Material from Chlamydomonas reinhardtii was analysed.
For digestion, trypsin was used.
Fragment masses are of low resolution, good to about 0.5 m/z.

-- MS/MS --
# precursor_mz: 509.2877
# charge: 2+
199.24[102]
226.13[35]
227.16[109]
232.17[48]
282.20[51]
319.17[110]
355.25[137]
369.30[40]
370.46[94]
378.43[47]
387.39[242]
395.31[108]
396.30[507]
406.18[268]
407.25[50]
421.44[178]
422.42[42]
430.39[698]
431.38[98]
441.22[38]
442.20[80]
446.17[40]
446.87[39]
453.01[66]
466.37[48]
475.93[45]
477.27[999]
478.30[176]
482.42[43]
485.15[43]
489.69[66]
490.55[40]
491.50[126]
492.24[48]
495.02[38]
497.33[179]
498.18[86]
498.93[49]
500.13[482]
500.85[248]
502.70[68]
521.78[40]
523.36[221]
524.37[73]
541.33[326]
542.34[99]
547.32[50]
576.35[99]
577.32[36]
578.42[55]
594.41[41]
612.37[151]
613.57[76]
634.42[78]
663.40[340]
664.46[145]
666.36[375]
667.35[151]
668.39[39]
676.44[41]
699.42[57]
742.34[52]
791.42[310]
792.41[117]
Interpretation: LLQSVASSGR (prob. 99%)
Modified residues: none
Mass error: -0.6 ppm
Intensity explained: 59%
Protein: DUF4042 domain-containing protein (CHLRE_03g166600v5, A0A2K3DWR4)
Protein positions: 96-105
Organism: Chlamydomonas reinhardtii
Measured neutral mass: 1016.561 Da
Order not fixed by the main ion series: G9-R10
Fragment ions:
199.24,a2
227.16,b2
232.17,y2
319.17,y3
355.25,b3
387.39,y8-H2O(2+)
396.30,y8(2+)
406.18,y4
407.25,y4 M+1
442.20,b4
477.27,y5
478.30,y5 M+1
500.13,precursor-H2O(2+)
523.36,b5-H2O
541.33,b5
542.34,b5 M+1
576.35,y6
577.32,y6 M+1
594.41,b6-H2O
612.37,b6
613.57,b6 M+1
663.40,y7
664.46,y7 M+1
699.42,b7
791.42,y8
792.41,y8 M+1